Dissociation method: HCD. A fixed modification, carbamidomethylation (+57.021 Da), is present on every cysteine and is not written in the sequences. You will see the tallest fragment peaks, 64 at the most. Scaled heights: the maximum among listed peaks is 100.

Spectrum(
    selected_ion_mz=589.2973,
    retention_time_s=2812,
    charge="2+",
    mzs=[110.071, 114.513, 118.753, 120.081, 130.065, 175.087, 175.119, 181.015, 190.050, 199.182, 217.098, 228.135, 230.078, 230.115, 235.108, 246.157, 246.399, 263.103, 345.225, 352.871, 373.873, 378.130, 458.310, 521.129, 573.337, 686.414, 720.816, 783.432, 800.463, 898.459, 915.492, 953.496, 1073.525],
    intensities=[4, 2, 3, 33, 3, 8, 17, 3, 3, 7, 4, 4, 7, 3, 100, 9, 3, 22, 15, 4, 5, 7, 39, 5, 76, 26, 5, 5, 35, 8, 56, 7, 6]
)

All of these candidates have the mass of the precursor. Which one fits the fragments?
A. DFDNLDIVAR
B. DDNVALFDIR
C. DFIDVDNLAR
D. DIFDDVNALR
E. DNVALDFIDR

Best fit: A
Matches among the b and y ions: 10 for A, 1 for B, 4 for C, 1 for D and 2 for E.

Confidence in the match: very high, 99%
Identified fragments: 120.081 imm(F), 175.119 y1, 228.135 int. NL, 230.078 int. DN, 235.108 a2, 246.157 y2, 263.103 b2, 345.225 y3, 378.130 b3, 458.310 y4, 573.337 y5, 686.414 y6, 783.432 y7-NH3, 800.463 y7, 898.459 y8-NH3, 915.492 y8